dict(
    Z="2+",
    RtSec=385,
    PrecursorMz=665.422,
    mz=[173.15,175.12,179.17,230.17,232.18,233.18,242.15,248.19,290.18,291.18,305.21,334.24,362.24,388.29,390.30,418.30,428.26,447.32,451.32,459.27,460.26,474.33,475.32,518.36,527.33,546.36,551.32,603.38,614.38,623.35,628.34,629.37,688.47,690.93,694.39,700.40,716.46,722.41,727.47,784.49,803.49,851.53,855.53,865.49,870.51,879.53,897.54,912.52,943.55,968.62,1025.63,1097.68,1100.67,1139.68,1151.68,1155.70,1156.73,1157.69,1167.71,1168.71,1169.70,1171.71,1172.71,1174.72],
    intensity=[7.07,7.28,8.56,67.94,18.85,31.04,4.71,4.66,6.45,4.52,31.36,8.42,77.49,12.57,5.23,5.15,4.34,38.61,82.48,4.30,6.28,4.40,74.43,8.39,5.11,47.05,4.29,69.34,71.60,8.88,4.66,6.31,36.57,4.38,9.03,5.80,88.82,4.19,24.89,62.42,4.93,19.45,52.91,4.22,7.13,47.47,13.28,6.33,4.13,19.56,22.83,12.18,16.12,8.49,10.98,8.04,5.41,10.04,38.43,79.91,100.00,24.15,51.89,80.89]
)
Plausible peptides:
1. [+304.2071]-GIAGLYK[+304.2071] (prob. 99%)
PTMs: a TMTpro tag on the N-terminus and a TMTpro tag on K7
Theoretical neutral mass: 1328.8313 Da
Bond coverage: 6 of 6
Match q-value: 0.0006
From protein: Mitochondrial glutamate carrier 1 (SLC25A22, Q9H936)
Position in protein: 182-188
Precursor neutral mass: 1328.829 Da
Residues the ladder does not order: none
Marked peaks: 716.46 b5+ | 451.32 y1+ | 362.24 b1+ | 475.32 b2+ | 614.38 y2+ | 603.38 b4+ | 784.49 y4+ | 855.53 y5+ | 879.53 b6+ | 546.36 b3+ | 447.32 a2+ | 688.47 a5+ | 305.21 tag ion | 727.47 y3+ | 968.62 y6+ | 851.53 a6+ | 334.24 a1+ | 518.36 a3+ | 242.15 int IAG | 428.26 y5++

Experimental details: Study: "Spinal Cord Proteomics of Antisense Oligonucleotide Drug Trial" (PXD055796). organism=Homo sapiens. Conditions of this sample: run type: fraction series; material: spinal cord tissue; extract: high-pH reversed-phase peptide fraction; fraction: 25. Proteins were proteolysed with trypsin. The instrument in this experiment was Orbitrap Astral; ions were fragmented by HCD.